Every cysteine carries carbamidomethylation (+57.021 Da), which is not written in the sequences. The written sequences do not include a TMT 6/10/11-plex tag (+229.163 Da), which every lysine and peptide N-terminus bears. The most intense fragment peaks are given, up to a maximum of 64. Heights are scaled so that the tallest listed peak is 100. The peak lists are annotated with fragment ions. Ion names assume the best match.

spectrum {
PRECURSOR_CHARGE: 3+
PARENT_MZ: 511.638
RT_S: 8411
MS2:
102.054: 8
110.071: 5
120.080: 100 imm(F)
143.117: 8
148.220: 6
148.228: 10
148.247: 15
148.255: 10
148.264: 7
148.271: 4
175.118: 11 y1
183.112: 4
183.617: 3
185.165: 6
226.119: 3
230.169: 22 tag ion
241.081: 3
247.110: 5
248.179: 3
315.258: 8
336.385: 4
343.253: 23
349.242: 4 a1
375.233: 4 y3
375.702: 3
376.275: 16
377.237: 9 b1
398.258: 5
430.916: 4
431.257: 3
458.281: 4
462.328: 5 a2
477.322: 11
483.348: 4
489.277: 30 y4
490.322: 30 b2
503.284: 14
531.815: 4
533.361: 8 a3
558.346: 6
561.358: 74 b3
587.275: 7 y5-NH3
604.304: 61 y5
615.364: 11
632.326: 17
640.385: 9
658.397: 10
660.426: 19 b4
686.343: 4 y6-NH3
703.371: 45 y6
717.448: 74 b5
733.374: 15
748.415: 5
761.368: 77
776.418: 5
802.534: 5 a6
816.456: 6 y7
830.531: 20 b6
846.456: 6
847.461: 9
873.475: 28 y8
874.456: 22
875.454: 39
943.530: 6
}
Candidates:
#1 FLAVGLVDNTVR (99%)
Formula: C67[13C]4H118N17[15N]O19 | Calculated mass: 1531.8925 Da | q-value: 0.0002 | Taxon: Felis catus | Observed mass: 1531.892 Da

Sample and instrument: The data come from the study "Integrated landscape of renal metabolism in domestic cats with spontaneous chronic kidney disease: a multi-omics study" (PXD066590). The specimen is from Felis catus. Sample conditions: material: kidney cortex. Cleaved with trypsin. The mass spectrometer was Orbitrap Fusion Lumos.